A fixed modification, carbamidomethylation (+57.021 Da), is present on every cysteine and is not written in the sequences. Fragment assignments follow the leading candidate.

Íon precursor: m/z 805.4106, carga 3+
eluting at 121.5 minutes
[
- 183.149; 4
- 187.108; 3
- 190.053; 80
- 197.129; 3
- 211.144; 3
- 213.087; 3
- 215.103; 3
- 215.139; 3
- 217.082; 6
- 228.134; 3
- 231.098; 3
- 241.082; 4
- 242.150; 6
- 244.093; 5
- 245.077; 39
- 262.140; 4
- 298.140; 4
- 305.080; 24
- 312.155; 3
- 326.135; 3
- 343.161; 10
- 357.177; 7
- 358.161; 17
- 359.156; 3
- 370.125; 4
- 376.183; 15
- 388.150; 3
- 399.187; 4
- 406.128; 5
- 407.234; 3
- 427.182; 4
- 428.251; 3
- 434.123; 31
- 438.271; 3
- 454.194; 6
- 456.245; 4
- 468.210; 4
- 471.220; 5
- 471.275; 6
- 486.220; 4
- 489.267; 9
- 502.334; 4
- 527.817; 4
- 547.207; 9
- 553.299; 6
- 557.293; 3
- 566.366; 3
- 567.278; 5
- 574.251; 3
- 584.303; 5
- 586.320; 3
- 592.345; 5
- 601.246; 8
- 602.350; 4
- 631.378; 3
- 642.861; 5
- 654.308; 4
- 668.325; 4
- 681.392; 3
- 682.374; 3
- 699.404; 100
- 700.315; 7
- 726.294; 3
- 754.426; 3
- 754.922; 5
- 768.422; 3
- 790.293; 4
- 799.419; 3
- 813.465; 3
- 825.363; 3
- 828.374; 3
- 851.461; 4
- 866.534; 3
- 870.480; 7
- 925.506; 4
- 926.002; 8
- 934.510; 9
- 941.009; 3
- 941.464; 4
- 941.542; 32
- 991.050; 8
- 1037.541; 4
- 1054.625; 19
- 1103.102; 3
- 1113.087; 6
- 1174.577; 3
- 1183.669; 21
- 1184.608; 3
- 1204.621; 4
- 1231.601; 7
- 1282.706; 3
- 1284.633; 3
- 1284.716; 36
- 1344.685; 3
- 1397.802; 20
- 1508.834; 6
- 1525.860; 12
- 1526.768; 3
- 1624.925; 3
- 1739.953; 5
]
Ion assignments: 376.183 -> y3, 941.542 -> y8, 471.275 -> y8(2+), 1054.625 -> y9, 527.817 -> y9(2+), 1183.669 -> y10, 1284.716 -> y11, 642.861 -> y11(2+), 1397.802 -> y12, 699.404 -> y12(2+), 1525.860 -> y13, 1624.925 -> y14, 1739.953 -> y15, 870.480 -> y15(2+), 934.510 -> y16(2+), 991.050 -> y17(2+), 1113.087 -> y19(2+), 190.053 -> b1, 305.080 -> b2, 434.123 -> b3, 547.207 -> b4, 790.293 -> b6, 359.156 -> y3-NH3, 1508.834 -> y13-NH3, 754.426 -> y13-H2O(2+), 754.922 -> y13-NH3(2+), 925.506 -> y16-H2O(2+), 926.002 -> y16-NH3(2+), 241.082 -> b2-CH4SO, 370.125 -> b3-CH4SO, 726.294 -> b6-CH4SO, 825.363 -> b7-CH4SO, 406.128 -> a3, 183.149 -> int(PL-CO), 187.108 -> int(DV-CO), 197.129 -> int(LT-H2O), 211.144 -> int(PL), 213.087 -> int(TE-H2O), 215.103 -> int(DV), 215.139 -> int(LT), 217.082 -> int(DE-CO), 228.134 -> int(VQ), 231.098 -> int(TE), 242.150 -> int(LQ), 244.093 -> int(QD), 245.077 -> int(DE), 343.161 -> int(QDV), 357.177 -> int(LQD), 358.161 -> int(DEL), 438.271 -> int(PLLN), 456.245 -> int(LQDV), 471.220 -> int(QDVQ), 486.220 -> int(DELQ), 553.299 -> int(PLLND), 681.392 -> int(PLLNDK)
Putative peptide: [Acetyl]-M[Oxidation]DELQDVQLTEIKPLLNDKN
P(correct): 95%
Modifications: acetylation on the N-terminus and oxidation on M1; Molecular formula: C103H172N26O38S; Calculated mass: 2413.2047 Da; Error: +2.2 ppm; Intensity explained: 79%; Stretches of unproven order: K13-N17, D18-N20

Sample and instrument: Species sampled: Homo sapiens. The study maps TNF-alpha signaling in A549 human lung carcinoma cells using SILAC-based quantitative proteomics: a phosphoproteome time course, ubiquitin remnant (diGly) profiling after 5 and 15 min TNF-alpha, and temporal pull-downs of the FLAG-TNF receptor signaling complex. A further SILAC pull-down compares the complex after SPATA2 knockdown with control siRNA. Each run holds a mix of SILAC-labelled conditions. Recorded for this sample: strain: A549; material: cells; treatment: TNF-alpha; extract: diGly ubiquitin remnant enrichment, SCX fractionation; method: SILAC labelling; fraction: 1. Fragmentation = HCD.